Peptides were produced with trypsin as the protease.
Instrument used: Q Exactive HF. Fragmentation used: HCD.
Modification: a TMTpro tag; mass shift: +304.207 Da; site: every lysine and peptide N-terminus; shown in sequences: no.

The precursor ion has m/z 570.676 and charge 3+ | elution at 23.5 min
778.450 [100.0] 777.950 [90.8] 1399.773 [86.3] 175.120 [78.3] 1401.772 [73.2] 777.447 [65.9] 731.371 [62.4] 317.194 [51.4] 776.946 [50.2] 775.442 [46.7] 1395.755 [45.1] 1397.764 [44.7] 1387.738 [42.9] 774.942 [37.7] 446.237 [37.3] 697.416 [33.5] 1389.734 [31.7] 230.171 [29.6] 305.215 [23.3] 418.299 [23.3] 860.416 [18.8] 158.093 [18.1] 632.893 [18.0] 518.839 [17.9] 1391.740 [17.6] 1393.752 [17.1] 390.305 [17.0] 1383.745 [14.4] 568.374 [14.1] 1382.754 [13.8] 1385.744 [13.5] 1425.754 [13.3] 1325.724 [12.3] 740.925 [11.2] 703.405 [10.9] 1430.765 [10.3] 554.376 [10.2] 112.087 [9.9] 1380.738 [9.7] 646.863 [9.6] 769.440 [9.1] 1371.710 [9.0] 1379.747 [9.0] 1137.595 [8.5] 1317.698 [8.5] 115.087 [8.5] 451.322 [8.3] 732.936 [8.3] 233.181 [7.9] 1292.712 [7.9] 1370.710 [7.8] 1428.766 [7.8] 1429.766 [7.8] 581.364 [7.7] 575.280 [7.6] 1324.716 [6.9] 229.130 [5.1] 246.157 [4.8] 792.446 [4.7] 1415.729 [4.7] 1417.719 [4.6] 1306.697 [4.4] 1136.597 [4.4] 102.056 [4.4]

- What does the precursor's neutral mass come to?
  Neutral mass: 1709.006 Da; formula: (m/z − 1.00728) × 3.

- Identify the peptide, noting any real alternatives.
  IKEGVEEAAR (confidence 99%)

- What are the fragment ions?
  175.120 -> y1, 246.157 -> y2, 317.194 -> y3, 446.237 -> y4, 575.280 -> y5, 731.371 -> y7, 860.416 -> y8, 1292.712 -> y9, 646.863 -> y9 2+, 418.299 -> b1, 518.839 -> b4 2+, 568.374 -> b5 2+, 632.893 -> b6 2+, 697.416 -> b7 2+, 732.936 -> b8 2+, 158.093 -> y1-NH3, 229.130 -> y2-NH3, 390.305 -> a1, 102.056 -> Imm-E, 112.087 -> Imm-R-NH3, 305.215 -> whole tag

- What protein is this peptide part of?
  Mitochondrial import inner membrane translocase subunit TIM44 (Timm44, O35857), residues 145 to 154.

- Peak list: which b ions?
  b1, b4, b5, b6, b7 and b8.

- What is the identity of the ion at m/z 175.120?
  m/z 175.120 is identified as y1, representing the last residue (R), charge 1+.